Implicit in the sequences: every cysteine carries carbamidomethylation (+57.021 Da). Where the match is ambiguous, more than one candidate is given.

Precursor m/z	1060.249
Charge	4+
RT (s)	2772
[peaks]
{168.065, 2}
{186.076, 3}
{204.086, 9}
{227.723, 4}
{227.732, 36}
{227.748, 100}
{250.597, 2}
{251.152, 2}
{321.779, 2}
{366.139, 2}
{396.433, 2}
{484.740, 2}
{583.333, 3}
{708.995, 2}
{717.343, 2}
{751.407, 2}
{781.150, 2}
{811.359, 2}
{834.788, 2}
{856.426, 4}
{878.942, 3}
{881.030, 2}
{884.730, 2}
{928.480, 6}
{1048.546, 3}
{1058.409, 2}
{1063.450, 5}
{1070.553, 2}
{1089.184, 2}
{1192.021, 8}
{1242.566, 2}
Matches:
#1 ISESTAQNYAHLSIAGLVGSIDNDFCGTDMTIGTDSALHR - 0.60
Observed mass: 4236.967 Da
Peak labels:
y5	583.333
b7	717.343
y8	856.426
b17 2+	878.942
y25 3+	884.730
b18 2+	928.480
b21-NH3 2+	1048.546
y19 2+	1063.450
y10	1070.553
y22 2+	1192.021

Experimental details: The protease used was trypsin. Note that fragmentation was by HCD.